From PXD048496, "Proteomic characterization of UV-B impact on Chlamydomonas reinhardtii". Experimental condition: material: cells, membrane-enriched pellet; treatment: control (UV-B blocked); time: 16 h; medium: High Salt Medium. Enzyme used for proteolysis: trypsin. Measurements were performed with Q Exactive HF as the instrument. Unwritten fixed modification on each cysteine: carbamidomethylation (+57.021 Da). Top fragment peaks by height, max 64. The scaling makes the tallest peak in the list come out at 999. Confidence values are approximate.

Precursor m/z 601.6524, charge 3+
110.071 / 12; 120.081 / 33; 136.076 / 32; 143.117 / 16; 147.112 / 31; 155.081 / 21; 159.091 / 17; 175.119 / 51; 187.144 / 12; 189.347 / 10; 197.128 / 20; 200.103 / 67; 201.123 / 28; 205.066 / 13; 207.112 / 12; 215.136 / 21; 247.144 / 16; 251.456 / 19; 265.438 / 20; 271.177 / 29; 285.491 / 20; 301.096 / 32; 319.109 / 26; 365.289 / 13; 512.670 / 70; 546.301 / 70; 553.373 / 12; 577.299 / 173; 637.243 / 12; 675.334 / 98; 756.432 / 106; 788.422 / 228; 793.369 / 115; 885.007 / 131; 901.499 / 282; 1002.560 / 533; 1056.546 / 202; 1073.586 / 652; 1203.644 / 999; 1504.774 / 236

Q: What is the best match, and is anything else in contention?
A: {"AGAVGTCLATLLEKQDR": "99%"}

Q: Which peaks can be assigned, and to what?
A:
y1: 175.12
b3: 200.10
y4: 546.30
y5: 675.33
y6: 788.42
y7: 901.50
y8: 1002.56
y9: 1073.59
y13: 1504.77